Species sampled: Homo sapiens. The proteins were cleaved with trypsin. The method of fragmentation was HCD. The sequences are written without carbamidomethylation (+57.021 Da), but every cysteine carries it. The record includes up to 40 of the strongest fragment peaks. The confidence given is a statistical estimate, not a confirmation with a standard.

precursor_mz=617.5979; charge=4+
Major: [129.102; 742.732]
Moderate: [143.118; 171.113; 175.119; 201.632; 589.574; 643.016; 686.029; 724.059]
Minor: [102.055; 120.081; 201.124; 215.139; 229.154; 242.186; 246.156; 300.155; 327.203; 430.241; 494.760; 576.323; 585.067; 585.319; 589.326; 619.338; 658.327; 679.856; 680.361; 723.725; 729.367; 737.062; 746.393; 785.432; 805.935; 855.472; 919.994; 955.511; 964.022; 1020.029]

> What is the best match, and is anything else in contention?
* LKGLEAEVLRLQEELAASDRAR, very high

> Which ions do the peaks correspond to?
175.119	y1
246.156	y2
201.632	y3++
746.393	y7
430.241	y8++
494.760	y9++
679.856	y12++
576.323	y15+++
619.338	y16+++
964.022	y17++
643.016	y17+++
686.029	y18+++
723.725	y19+++
742.732	y20+++
785.432	y21+++
589.326	y21++++
242.186	b2
658.327	y6-NH3
729.367	y7-NH3
805.935	y14-NH3++
855.472	y15-NH3++
919.994	y16-NH3++
955.511	y17-NH3++
1020.029	y18-NH3++
143.118	int GL-CO
171.113	int GL
300.155	int GLE
102.055	Imm-E
589.574	y21++++ M+1
680.361	y12++ M+1
724.059	y19+++ M+1